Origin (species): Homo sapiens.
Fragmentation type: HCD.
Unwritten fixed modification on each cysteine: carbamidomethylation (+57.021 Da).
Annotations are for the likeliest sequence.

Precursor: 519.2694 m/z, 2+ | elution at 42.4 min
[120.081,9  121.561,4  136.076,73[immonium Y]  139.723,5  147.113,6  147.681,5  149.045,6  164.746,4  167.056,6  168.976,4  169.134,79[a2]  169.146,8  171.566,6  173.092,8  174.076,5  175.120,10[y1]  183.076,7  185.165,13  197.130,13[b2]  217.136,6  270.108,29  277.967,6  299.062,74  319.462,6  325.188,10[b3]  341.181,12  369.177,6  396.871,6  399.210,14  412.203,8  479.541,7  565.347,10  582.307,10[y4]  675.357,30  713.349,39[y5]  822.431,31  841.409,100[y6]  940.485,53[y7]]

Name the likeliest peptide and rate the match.
PVQMMYLR (99%)